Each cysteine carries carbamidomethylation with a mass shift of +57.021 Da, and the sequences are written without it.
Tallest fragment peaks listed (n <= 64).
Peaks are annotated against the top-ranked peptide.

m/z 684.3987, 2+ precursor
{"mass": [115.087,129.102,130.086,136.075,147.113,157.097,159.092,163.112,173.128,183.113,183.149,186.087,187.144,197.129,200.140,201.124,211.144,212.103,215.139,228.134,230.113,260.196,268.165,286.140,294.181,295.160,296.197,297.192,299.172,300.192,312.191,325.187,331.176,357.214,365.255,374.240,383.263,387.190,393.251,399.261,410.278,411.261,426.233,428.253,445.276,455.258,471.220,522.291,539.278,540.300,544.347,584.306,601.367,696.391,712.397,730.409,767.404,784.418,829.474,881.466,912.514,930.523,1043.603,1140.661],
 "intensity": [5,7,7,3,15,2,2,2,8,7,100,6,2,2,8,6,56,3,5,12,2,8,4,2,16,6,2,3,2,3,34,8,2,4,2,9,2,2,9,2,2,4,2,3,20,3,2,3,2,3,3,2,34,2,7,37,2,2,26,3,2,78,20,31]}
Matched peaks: y1 (147.113) | y2 (260.196) | y3 (374.240) | y4 (445.276) | y5 (544.347) | y6 (601.367) | y7 (730.409) | y8 (829.474) | y9 (930.523) | y10 (1043.603) | y11 (1140.661) | b3 (228.134) | b4 (325.187) | y1-H2O (129.102) | y1-NH3 (130.086) | y3-NH3 (357.214) | y4-NH3 (428.253) | y7-H2O (712.397) | y9-H2O (912.514) | a3 (200.140) | a4 (297.192) | internal GV (157.097) | internal TV-CO (173.128) | internal TV-H2O (183.113) | internal IP-CO (183.149) | internal AN (186.087) | internal LT-CO (187.144) | internal LT-H2O (197.129) | internal TV (201.124) | internal IP (211.144) | internal LT (215.139) | internal GIP (268.165) | internal VEG (286.140) | internal PLT-H2O (294.181) | internal ANI (299.172) | internal PLT (312.191) | internal PLTV (411.261) | internal PLTVE (540.300)
Ranking:
- GGIPLTVEGVANIK: almost certain
Molecular formula: C61H106N16O19
Calculated mass: 1366.7820 Da
Error: +0.6 ppm
Matched intensity: 89%
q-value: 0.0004
Observed mass: 1366.783 Da

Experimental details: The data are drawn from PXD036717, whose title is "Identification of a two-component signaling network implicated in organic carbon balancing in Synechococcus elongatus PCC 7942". The sample comes from Synechococcus elongatus PCC 7942 = FACHB-805. Sample details: strain: PCC 7942; material: cells; genotype: sucrose export strain (CscB-SPS); extract: streptavidin-enriched biotinylated proteins; comparison: CikB-APEX2 bait versus parent strain without fusion. Digestion was done with trypsin. For these measurements the instrument was Q Exactive. Fragment m/z values are singly charged equivalents where a charge could be assigned, and as recorded otherwise.